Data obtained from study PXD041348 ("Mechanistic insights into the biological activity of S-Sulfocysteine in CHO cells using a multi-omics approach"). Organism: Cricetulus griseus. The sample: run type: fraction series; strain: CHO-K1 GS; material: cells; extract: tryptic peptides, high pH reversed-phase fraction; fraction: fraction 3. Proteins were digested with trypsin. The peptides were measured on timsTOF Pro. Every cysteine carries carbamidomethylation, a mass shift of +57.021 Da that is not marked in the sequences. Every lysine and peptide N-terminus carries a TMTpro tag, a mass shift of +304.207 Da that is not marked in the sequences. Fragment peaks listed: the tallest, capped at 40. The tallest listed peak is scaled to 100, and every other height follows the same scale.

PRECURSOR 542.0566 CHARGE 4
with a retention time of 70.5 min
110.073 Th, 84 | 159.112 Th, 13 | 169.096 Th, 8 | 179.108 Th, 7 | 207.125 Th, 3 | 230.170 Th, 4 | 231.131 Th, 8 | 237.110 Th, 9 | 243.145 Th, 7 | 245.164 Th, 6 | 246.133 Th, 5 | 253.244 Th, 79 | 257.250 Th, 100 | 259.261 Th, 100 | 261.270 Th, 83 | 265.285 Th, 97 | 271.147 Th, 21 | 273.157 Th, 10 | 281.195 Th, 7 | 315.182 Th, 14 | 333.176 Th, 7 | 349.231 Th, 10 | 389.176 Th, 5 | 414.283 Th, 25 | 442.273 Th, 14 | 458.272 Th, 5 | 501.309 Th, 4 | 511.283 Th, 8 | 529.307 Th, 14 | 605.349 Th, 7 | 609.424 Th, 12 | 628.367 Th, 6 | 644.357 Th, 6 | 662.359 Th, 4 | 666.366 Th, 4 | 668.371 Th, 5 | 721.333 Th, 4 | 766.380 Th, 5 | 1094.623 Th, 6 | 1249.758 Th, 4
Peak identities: y8 (1249.758), b1 (442.273), b2 (529.307), b3 (628.367), b8-H2O++ (605.349), a1 (414.283), a2 (501.309), immonium H (110.073)
Assignment: HSVQCLVVDKESR 90%
Mods: only the fixed ones
Elemental formula: C80[13C]14H159N23[15N]4O28S
Monoisotopic mass: 2164.1920 Da
Mass error: +2.5 ppm
Explained intensity: 19%
Cleavages seen: 4 of 12
Precursor neutral mass: 2164.197 Da
Residues whose order the peaks leave open: Q4-C5, L6-R13